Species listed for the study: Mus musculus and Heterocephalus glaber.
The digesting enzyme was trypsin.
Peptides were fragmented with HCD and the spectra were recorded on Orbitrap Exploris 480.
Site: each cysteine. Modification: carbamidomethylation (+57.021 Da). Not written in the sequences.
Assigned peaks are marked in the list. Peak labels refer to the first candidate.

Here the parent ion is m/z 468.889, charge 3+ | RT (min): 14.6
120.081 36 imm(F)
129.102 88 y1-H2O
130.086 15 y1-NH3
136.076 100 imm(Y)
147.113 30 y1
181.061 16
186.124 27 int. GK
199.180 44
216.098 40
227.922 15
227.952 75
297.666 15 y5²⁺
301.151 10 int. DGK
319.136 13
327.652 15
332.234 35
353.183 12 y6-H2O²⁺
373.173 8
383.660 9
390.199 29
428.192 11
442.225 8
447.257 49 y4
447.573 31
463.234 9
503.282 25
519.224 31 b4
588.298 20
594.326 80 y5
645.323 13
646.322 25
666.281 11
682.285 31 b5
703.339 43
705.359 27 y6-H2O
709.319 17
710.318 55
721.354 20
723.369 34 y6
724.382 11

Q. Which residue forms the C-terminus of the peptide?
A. K, that is, lysine.

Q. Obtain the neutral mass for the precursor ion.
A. First m/z − 1.00728, then × 3: 1403.645 Da.

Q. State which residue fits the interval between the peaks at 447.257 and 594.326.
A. Taking the difference yields 147.069, in agreement with phenylalanine (F), residue mass 147.068.

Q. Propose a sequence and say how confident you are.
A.
#1 M(ox)KENYEFDGKK - very strong, 99%

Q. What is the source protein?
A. long-chain-fatty-acid--CoA ligase (Slc27a2, A0AAX6NRP6, Heterocephalus glaber), residues 530 to 540.

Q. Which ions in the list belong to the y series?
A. y1, y4, y5 and y6.

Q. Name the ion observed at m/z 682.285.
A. m/z 682.285 represents b5, namely the first 5 residues (MKENY), charge 1+.